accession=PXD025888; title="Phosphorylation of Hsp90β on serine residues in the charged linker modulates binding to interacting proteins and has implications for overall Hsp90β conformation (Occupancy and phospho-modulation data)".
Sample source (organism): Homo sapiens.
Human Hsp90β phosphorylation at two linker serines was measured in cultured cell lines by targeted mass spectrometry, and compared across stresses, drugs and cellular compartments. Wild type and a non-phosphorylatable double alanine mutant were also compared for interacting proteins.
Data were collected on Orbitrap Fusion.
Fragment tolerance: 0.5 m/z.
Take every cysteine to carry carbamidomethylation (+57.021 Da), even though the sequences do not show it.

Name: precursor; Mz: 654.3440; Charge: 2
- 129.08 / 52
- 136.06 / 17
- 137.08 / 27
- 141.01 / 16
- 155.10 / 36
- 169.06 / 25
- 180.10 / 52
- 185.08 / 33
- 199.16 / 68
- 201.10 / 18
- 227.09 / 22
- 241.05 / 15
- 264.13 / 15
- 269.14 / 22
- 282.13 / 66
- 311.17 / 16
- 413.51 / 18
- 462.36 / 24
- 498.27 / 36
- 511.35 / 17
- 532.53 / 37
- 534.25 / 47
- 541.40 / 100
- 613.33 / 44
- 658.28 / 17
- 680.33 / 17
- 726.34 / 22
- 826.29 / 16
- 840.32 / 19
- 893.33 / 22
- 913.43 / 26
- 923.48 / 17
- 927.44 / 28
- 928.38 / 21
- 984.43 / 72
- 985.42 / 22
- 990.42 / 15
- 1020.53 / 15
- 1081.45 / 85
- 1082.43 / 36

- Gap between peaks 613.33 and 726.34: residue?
  The match is leucine or isoleucine (L/I): gap 113.01, residue mass 113.08.

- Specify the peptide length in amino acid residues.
  The peptide is 12 residues long.

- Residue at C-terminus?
  R, that is, arginine.

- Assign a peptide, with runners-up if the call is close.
  * LIPGSNLDSEPR[Label:13C(6)15N(4)] - firm

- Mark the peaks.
  185.08  y1
199.16  a2
227.09  b2
264.13  y2-H2O
282.13  y2
498.27  y4
541.40  y10(2+)
613.33  y5
726.34  y6
840.32  y7
927.44  y8
928.38  y8+i
984.43  y9
985.42  y9+i
1081.45  y10
1082.43  y10+i

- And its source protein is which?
  Protein GOLM2 (GOLM2, Q6P4E1), residues 324 to 335.

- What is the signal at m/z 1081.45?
  mz=1081.45; ion=y10; description=the last 10 residues (PGSNLDSEPR), charge 1+

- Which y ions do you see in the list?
  y1, y2, y4, y5, y6, y7, y8, y9 and y10.